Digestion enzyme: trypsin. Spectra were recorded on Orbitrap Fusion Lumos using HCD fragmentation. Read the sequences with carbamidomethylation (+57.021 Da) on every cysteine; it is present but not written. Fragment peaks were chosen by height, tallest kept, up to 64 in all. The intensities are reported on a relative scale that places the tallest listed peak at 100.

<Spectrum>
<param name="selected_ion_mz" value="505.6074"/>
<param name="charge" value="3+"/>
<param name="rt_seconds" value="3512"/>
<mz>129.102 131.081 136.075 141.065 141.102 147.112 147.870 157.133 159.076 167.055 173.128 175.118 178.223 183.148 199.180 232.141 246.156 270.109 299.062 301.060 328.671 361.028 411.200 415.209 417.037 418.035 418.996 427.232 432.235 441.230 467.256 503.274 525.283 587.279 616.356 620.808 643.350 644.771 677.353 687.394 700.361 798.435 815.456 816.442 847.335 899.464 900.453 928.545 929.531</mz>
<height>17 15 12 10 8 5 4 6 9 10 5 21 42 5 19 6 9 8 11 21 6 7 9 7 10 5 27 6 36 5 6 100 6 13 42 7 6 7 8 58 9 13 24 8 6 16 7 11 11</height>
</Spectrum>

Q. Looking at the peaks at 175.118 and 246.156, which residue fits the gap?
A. The interval measures 71.038 and matches alanine (A), residue mass 71.037.

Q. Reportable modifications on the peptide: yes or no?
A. Yes; a diglycine remnant of ubiquitin on K5.

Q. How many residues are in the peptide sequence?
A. Number of residues: 13.

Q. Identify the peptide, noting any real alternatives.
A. GTEGK(+114.04)IQAIAWAR
How sure: 99%

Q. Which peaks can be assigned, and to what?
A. a2 at 131.081, b2-18 at 141.065, b2 at 159.076, y1 at 175.118, y2 at 246.156, b3-18 at 270.109, y3-17 at 415.209, y3 at 432.235, b8-18^2 at 441.230, y4 at 503.274, b5 at 587.279, y5 at 616.356, y6 at 687.394, b6 at 700.361, y7-17 at 798.435, y7 at 815.456, b8 at 899.464, y8 at 928.545

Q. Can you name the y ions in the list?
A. y1, y2, y3, y4, y5, y6, y7 and y8.

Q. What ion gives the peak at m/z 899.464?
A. m/z: 899.464 | Ion: b8 | Description: the first 8 residues (GTEGKIQA), charge 1+

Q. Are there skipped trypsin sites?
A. Zero missed sites.